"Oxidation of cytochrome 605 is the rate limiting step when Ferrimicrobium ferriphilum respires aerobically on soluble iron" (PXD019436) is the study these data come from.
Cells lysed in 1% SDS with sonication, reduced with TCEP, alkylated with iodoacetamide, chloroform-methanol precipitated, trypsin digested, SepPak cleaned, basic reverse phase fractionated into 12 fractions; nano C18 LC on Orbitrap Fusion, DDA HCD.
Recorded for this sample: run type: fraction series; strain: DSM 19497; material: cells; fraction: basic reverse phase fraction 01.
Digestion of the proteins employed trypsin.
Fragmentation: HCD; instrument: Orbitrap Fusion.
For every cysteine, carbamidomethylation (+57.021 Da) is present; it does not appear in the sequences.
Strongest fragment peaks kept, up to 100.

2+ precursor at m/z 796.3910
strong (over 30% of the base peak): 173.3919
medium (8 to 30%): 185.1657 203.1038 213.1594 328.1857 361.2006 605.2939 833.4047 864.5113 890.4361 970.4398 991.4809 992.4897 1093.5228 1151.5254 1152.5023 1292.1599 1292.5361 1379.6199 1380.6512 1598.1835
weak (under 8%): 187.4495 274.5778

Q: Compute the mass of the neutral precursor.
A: The value is 1590.767 Da, the product of (m/z − 1.00728) and 2.

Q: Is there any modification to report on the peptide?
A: No, none to report.

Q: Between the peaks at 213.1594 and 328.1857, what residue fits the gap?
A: Observed 115.0263, residue mass 115.0269, matched to aspartate (D).

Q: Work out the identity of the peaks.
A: y6 at 605.2939; y8 at 833.4047; y9 at 890.4361; y10 at 991.4809; y11 at 1151.5254; y13 at 1379.6199; b2 at 213.1594; b3 at 328.1857; a2 at 185.1657; y10 isotope at 992.4897

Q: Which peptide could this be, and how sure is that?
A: VLDLCTGDLGQSSAR (99%)

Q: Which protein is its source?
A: Serine--tRNA ligase (serS, A0A0D8FR43), residues 331 to 345.